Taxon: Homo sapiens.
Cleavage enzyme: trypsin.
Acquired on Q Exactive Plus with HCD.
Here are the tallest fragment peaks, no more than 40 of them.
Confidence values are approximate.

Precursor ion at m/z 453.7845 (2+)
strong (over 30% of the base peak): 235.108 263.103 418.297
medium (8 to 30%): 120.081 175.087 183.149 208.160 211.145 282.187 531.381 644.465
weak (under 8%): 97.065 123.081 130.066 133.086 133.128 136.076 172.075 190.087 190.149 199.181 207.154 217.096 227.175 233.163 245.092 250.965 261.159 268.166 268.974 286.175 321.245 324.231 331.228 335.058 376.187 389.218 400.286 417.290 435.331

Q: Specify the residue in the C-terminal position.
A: Lysine, K.

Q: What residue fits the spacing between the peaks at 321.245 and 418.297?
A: A residue mass of 97.053, that of proline (P), matches the observed gap of 97.052.

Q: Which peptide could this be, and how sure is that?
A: DFLIPIGK(+4.03)
Assignment confidence: confident
Alternative assignments: none found

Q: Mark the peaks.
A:
  208.160 y(2)
  321.245 y(3)
  418.297 y(4)
  531.381 y(5)
  644.465 y(6)
  263.103 b(2)
  376.187 b(3)
  133.128 y(1)-H2O
  190.149 y(2)-H2O
  400.286 y(4)-H2O
  245.092 b(2)-H2O
  235.108 a(2)
  183.149 IP-CO internal
  199.181 LI-CO internal
  211.145 IP internal
  227.175 LI internal
  233.163 FL-CO internal
  261.159 FL internal
  268.166 PIG internal
  324.231 LIP internal
  120.081 imm F

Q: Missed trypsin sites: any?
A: No missed sites.

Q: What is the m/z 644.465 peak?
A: The peak at m/z 644.465 is the ion y(6), which here means the last 6 residues (LIPIGK), charge 1+.

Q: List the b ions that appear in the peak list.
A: b2 and b3.

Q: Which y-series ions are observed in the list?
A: y2, y3, y4, y5 and y6.